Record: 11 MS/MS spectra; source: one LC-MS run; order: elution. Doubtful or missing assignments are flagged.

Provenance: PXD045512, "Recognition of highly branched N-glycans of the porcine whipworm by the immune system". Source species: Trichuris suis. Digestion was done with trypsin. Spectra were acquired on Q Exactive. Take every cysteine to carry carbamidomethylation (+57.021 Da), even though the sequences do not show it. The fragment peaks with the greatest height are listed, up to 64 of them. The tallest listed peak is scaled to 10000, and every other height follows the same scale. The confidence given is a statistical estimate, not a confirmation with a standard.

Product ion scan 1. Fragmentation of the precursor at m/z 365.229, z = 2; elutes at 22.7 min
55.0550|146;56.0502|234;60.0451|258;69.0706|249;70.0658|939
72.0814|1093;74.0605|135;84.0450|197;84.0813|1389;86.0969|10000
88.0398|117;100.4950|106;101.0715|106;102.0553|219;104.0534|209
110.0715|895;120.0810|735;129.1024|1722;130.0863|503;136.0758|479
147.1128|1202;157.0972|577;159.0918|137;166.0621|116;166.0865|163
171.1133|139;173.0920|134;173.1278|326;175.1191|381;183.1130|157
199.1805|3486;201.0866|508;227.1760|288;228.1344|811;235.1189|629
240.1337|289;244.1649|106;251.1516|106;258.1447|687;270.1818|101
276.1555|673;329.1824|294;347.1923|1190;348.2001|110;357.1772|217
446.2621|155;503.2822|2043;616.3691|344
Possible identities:
#1 LIGVAEK | confident
Modifications: none; Organism: Trichuris suis; Precursor neutral mass: 728.443 Da
Peak annotations:
72.0814  imm(V)
84.0450  imm(E-H2O)
84.0813  imm(K-NH3)
86.0969  imm(L/I)
102.0553  imm(E)
129.1024  y1-H2O
130.0863  y1-NH3
147.1128  y1
157.0972  internal GV
171.1133  internal IG
173.0920  internal AE-CO
199.1805  a2
201.0866  internal AE
227.1760  b2
228.1344  internal GVA
258.1447  y2-H2O
270.1818  internal IGV
276.1555  y2
329.1824  y3-H2O
347.1923  y3
357.1772  internal GVAE
446.2621  y4
503.2822  y5
616.3691  y6

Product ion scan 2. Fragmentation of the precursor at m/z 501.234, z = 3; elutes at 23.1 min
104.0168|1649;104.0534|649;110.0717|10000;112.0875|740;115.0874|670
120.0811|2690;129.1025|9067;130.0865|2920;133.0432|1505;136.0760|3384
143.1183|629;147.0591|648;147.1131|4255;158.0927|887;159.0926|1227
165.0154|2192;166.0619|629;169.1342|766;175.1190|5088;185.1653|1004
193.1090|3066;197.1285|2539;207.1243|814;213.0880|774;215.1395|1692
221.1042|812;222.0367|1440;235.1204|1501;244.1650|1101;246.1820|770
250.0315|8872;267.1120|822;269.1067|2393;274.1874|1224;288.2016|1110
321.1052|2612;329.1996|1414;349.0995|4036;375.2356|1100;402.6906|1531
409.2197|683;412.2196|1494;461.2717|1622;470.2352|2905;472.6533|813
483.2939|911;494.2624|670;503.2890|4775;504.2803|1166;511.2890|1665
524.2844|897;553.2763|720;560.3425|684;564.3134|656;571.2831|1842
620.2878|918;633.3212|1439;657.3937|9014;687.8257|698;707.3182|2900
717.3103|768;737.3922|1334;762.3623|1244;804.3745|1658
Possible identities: unknown
Precursor neutral mass: 1500.680 Da

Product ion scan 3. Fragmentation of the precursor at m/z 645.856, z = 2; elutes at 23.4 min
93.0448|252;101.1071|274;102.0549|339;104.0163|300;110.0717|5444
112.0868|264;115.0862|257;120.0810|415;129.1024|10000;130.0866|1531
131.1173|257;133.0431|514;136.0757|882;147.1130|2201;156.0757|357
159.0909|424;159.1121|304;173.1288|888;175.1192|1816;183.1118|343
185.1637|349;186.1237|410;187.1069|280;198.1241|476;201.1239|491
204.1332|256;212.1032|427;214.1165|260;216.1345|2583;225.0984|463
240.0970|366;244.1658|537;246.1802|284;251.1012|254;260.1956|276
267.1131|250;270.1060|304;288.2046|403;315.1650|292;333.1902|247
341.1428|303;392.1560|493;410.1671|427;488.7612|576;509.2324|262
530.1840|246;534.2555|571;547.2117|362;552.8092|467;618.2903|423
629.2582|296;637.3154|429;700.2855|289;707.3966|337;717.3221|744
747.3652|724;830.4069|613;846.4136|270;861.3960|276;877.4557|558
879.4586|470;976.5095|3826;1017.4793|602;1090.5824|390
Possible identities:
#1 VSKPGDYNVAIK | probable
Modifications: none; Precursor neutral mass: 1289.697 Da
Peak annotations:
101.1071  imm(K)
129.1024  y1-H2O
130.0866  y1-NH3
136.0757  imm(Y)
147.1130  y1
159.1121  a2
187.1069  b2
260.1956  y2
270.1060  internal PGD
488.7612  y9(2+)
547.2117  internal PGDYN
552.8092  y10(2+)
707.3966  y6
747.3652  b7
861.3960  b8
879.4586  y8
976.5095  y9

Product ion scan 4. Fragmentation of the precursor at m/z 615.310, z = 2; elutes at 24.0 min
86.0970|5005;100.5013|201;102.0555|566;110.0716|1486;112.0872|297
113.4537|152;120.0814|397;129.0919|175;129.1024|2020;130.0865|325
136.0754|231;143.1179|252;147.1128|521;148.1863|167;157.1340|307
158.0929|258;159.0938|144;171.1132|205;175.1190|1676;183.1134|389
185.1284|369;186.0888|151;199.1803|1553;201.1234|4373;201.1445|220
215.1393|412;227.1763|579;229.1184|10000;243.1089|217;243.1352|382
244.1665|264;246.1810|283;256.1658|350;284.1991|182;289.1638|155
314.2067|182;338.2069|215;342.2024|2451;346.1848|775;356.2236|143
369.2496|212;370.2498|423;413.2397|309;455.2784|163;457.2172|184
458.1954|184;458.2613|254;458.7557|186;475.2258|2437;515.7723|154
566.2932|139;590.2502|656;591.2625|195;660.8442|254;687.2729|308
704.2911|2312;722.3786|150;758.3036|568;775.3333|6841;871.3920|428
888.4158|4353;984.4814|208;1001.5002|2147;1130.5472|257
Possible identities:
#1 VEIDPNATSGAR | likely
Precursor neutral mass: 1228.605 Da
Peak annotations:
86.0970  imm(L/I)
102.0555  imm(E)
112.0872  imm(R-NH3)
158.0929  y1-NH3
175.1190  y1
186.0888  internal NA
201.1234  a2
215.1393  internal EI-CO
229.1184  b2
243.1352  internal EI
314.2067  a3
342.2024  b3
871.3920  y9-NH3
888.4158  y9
1001.5002  y10
1130.5472  y11

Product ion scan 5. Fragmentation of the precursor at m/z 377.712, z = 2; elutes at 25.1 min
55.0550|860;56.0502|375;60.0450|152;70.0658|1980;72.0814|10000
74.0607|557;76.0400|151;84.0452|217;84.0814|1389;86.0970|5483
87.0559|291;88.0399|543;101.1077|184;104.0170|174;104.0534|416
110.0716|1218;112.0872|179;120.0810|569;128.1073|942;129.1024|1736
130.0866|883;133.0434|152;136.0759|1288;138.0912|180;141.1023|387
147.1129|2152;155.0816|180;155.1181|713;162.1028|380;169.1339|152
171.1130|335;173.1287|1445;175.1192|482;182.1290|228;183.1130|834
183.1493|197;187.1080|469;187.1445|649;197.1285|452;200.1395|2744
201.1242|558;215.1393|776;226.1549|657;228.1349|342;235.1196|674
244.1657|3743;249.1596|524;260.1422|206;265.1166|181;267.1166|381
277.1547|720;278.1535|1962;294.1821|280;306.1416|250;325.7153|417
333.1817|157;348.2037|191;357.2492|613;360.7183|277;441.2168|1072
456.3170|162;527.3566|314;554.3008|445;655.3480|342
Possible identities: no reliable match
Precursor neutral mass: 753.409 Da

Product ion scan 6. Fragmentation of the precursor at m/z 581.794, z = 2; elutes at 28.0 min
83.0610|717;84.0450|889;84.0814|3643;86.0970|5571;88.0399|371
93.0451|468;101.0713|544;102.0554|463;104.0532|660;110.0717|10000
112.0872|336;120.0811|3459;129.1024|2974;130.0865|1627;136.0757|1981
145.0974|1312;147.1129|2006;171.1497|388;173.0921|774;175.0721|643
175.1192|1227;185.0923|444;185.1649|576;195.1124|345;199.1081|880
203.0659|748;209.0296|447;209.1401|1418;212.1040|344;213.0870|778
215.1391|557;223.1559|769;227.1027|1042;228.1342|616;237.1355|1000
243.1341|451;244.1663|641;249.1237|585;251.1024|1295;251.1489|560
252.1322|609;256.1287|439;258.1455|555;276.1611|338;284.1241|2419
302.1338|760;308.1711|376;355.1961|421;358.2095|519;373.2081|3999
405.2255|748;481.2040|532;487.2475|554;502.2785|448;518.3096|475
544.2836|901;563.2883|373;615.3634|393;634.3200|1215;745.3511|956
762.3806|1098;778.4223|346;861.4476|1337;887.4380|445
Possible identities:
#1 DSVVQFNPEK | probable
Modifications: none; Precursor neutral mass: 1161.573 Da
Peak annotations:
84.0450  imm(E-H2O)
84.0814  imm(K-NH3)
88.0399  a1
101.0713  imm(Q)
102.0554  imm(E)
120.0811  imm(F)
129.1024  y1-H2O
130.0865  y1-NH3
147.1129  y1
175.0721  a2
203.0659  b2
258.1455  y2-H2O
284.1241  b3-H2O
302.1338  b3
355.1961  y3-H2O
373.2081  y3
487.2475  y4
634.3200  y5
745.3511  y6-NH3
762.3806  y6
861.4476  y7
887.4380  b8

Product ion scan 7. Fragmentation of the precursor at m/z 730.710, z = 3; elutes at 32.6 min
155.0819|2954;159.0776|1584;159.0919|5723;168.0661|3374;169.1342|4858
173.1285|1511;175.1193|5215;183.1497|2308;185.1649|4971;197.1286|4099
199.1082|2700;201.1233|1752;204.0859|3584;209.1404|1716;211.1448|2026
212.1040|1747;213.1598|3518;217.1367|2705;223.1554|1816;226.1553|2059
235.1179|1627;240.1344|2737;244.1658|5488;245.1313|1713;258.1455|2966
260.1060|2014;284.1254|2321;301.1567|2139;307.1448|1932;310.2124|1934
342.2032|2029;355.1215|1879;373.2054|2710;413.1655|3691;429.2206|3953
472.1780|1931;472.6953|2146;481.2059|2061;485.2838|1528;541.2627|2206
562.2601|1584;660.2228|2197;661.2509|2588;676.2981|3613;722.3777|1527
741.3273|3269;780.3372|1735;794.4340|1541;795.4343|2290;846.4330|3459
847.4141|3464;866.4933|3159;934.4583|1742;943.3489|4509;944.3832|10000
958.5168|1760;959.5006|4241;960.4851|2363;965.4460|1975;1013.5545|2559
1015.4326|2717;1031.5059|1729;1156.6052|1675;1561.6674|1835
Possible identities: not identified
Precursor neutral mass: 2189.108 Da

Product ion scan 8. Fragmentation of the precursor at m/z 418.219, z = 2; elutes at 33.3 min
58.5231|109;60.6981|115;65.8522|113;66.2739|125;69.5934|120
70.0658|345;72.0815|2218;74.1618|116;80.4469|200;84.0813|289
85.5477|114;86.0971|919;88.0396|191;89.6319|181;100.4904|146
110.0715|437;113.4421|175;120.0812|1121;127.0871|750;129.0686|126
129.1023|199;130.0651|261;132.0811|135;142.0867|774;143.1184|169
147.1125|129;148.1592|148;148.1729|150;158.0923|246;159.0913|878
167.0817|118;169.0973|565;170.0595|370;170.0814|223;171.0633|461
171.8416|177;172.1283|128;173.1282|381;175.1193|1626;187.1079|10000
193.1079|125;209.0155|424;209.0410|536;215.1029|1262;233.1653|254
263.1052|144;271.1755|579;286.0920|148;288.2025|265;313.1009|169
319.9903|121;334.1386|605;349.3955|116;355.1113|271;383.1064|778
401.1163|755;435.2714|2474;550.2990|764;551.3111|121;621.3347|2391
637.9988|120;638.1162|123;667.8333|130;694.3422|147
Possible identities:
#1 DVADFLR | probable
Modifications: none; Precursor neutral mass: 834.423 Da
Peak annotations:
72.0815  imm(V)
86.0971  imm(L/I)
88.0396  a1
120.0812  imm(F)
158.0923  y1-NH3
175.1193  y1
187.1079  a2
215.1029  b2
263.1052  internal DF
271.1755  y2-NH3
288.2025  y2
334.1386  internal ADF
435.2714  y3
550.2990  y4
621.3347  y5

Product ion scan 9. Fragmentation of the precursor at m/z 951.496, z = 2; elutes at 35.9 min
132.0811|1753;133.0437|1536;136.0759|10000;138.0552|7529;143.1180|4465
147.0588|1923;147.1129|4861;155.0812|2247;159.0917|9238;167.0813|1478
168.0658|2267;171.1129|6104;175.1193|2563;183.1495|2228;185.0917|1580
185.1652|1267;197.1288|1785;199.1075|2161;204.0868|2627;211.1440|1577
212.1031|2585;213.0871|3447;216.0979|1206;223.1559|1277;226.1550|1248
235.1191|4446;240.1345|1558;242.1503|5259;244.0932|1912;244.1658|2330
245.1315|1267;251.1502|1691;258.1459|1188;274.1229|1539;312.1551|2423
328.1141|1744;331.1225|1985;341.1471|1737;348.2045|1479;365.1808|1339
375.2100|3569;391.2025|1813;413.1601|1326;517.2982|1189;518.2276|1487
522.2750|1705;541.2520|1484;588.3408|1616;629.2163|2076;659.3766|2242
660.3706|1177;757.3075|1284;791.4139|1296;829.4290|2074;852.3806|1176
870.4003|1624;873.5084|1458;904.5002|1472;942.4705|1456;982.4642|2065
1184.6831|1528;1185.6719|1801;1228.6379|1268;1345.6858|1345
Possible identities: no reliable match
Precursor neutral mass: 1900.977 Da

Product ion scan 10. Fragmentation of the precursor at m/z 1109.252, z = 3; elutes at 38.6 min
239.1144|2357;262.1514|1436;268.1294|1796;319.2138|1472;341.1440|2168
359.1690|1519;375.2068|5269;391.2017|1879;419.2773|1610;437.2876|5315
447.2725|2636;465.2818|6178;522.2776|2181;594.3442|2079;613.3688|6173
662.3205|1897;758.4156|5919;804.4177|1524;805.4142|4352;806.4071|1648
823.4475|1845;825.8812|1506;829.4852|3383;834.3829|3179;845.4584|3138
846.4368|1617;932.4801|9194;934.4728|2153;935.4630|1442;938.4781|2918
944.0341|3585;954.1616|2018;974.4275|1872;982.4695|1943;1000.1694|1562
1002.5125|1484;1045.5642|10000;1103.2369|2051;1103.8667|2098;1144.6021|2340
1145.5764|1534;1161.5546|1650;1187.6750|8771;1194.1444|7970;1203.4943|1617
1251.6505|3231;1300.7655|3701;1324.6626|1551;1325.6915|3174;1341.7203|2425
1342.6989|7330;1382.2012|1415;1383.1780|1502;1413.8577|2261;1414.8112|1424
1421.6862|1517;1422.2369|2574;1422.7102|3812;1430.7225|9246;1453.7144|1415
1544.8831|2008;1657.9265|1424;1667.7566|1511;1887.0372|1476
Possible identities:
#1 IITHPNFNGNTLDNDIM[Oxidation]LIKLSSPATLNSR | probable
Modifications: oxidation on M17; Organism: Sus scrofa; Precursor neutral mass: 3324.734 Da
Peak annotations:
262.1514  y2
359.1690  y3-NH3
437.2876  a4
447.2725  b4-H2O
465.2818  b4
758.4156  y7
823.4475  b7
932.4801  y9
1000.1694  y27(3+)
1045.5642  y10
1103.2369  prec-H2O(3+)
1324.6626  b24-NH3(2+)
1325.6915  y24(2+)
1422.7102  y26-NH3(2+)

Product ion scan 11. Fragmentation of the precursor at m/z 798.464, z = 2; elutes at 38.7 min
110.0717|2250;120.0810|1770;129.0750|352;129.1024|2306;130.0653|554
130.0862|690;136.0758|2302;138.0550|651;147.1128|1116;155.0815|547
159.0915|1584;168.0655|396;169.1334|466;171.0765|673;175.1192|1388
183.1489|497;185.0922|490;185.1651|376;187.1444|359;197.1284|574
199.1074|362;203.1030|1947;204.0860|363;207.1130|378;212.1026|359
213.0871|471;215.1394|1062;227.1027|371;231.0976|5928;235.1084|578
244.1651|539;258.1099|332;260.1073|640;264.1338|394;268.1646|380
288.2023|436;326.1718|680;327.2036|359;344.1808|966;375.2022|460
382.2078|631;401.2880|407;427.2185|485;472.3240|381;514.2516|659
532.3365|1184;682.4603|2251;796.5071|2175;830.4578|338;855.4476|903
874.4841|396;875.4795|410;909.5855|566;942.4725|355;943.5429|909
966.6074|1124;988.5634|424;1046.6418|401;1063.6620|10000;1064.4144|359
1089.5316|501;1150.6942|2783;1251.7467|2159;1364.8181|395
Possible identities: unassigned
Precursor neutral mass: 1594.913 Da